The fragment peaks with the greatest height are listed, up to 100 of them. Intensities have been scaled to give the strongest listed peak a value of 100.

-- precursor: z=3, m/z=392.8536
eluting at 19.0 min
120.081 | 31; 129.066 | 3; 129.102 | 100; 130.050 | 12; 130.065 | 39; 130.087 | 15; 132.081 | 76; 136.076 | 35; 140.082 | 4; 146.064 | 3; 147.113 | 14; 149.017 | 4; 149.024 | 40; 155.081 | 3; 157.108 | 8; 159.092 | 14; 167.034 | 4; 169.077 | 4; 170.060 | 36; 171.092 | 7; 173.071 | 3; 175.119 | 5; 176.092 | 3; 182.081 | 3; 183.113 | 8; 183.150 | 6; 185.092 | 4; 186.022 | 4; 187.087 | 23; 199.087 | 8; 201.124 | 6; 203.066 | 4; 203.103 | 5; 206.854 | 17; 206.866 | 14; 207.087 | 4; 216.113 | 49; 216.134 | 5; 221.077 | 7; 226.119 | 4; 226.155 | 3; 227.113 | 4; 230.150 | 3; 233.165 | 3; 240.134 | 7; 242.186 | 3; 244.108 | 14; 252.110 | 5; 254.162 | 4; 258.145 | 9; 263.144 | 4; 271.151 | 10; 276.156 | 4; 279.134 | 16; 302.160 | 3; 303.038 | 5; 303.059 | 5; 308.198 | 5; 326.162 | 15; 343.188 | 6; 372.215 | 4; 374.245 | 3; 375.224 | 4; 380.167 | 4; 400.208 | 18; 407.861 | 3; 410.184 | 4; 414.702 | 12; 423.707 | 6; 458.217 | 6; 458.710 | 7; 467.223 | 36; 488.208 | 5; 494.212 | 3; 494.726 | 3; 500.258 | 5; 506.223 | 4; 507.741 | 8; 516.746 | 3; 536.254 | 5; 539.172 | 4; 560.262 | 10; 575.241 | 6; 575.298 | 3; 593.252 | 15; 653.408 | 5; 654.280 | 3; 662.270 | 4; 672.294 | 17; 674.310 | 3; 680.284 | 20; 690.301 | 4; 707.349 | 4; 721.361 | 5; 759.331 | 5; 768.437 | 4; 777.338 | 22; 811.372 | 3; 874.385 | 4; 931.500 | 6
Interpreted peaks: 216.113 is a2 | 467.223 is y8^2+ | 777.338 is y7 | 680.284 is y6 | 400.208 is b3 | 672.294 is internal PSSRED | 593.252 is y5 | 159.092 is imm W | 244.108 is b2 | 560.262 is y9^2+ | 221.077 is y2 | 458.710 is y8-17^2+ | 575.241 is y5-18 | 458.217 is y8-18^2+ | 488.208 is y4-18 | 536.254 is b9^2+ | 759.331 is y7-18 | 380.167 is y7-18^2+ | 506.223 is y4 | 372.215 is a3 | 662.270 is y6-18 | 203.066 is y2-18
Ranked matches: {"GWRPSSREDS": "high"}
Modified residues: none | Elemental formula: C48H73N17O18 | Precursor error: +6.0 ppm | Intensity explained: 26% | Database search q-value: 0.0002 | Source protein: Chromogranin-A (CHGA, P10645) | Position in protein: 393-402 | Species: Homo sapiens | Precursor neutral mass: 1175.539 Da | Residues whose order the peaks leave open: R7-E8

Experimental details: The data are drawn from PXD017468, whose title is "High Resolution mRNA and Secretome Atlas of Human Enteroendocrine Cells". Source species: Homo sapiens. Human gut organoids were induced to form enteroendocrine cells by transient NEUROG3 expression to map the hormones and peptides these cells secrete. Conditioned media from forskolin-stimulated organoids were split by a 10 kDa filter, and the endogenous peptide filtrate was analysed by LC-MS. Ileal enteroendocrine organoid secretomes are compared with control organoids in triplicate. Conditions of this sample: material: organoid conditioned medium; treatment: forskolin; dose: 10 µM; time: 24 h secretion after 5 days differentiation; extract: 10 kDa filtrate, endogenous peptides. The digesting enzyme was trypsin. MS2 spectra: HCD, acquired on Q Exactive HF.